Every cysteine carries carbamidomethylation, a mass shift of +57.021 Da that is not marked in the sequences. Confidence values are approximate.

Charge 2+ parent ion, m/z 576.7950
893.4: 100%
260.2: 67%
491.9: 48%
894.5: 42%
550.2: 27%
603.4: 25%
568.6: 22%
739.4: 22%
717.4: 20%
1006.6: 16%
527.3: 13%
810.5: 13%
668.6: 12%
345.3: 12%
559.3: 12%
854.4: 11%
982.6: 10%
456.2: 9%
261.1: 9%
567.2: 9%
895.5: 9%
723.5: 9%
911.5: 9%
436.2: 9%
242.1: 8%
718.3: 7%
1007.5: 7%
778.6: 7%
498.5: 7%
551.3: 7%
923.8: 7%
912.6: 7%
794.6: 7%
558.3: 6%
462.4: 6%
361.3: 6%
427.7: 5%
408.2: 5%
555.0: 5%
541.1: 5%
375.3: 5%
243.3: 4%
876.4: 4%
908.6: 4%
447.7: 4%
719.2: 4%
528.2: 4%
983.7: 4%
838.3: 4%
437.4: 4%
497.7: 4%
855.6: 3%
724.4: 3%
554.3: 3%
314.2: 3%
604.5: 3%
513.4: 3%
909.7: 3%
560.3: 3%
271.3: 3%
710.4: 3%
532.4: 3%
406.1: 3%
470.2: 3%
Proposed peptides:
* VAAGHNPMDIK - 99%
Mods: none | Mass error: -0.2 ppm | Bonds covered: 9 of 10 | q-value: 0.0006 | Source protein: Chaperonin GroEL 2 (groEL2, Q1D2S1) | Location: 106-116 | Neutral mass: 1151.575 Da | Termini: one end was not made by the enzyme | Order not shown by the fragments: P7-M8
Annotation:
260.2 y2
375.3 y3
603.4 y5
717.4 y6
854.4 y7
911.5 y8
456.2 y8++
982.6 y9
491.9 y9++
527.3 y10++
242.1 b3
436.2 b5
550.2 b6
893.4 b9
1006.6 b10
876.4 b9-NH3
271.3 a4
408.2 a5
551.3 b6 isotope
604.5 y5 isotope
718.3 y6 isotope
855.6 y7 isotope
894.5 b9 isotope
912.6 y8 isotope
983.7 y9 isotope
1007.5 b10 isotope

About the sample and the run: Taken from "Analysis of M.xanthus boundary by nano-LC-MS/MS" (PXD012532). Taxon: Myxococcus xanthus DK 1622. The protease here was trypsin. Acquired on LTQ Orbitrap Velos with CID. Fragment masses are of low resolution, good to about 0.5 m/z.